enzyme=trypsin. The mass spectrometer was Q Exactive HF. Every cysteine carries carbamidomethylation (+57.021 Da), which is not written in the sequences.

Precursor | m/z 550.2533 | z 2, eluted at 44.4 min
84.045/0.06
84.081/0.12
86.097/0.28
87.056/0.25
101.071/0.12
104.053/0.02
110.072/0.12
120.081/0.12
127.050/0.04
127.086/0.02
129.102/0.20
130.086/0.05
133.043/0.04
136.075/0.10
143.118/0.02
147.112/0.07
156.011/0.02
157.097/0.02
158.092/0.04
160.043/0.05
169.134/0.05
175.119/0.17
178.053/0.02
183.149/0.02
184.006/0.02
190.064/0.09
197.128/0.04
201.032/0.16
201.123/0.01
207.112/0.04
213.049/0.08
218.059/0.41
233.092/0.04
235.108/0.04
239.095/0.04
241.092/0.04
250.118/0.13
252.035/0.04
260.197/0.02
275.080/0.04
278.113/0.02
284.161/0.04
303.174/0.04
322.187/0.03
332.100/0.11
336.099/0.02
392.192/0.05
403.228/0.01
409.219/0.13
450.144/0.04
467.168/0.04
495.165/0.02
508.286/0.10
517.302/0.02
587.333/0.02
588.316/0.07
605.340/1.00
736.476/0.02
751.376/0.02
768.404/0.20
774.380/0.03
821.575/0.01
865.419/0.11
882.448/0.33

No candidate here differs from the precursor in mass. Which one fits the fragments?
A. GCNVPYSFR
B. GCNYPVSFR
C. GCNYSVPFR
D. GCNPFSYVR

Final answer: B, GCNYPVSFR. b and y ions with a match: 7 for A, 11 for B, 9 for C and 5 for D.

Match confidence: confident
What each peak is: 175.12 = y1, 322.19 = y2, 409.22 = y3, 508.29 = y4, 605.34 = y5, 303.17 = y5²⁺, 768.40 = y6, 882.45 = y7, 218.06 = b2, 332.10 = b3, 495.17 = b4, 158.09 = y1-NH3, 392.19 = y3-NH3, 587.33 = y5-H2O, 588.32 = y5-NH3, 751.38 = y6-NH3, 865.42 = y7-NH3, 190.06 = a2, 467.17 = a4, 169.13 = int(PV-CO), 197.13 = int(PV), 207.11 = int(SF-CO), 235.11 = int(SF), 250.12 = int(NY-CO), 275.08 = int(CN), 278.11 = int(NY), 284.16 = int(PVS), 87.06 = imm. N, 120.08 = imm. F, 133.04 = imm. C(cam), 136.08 = imm. Y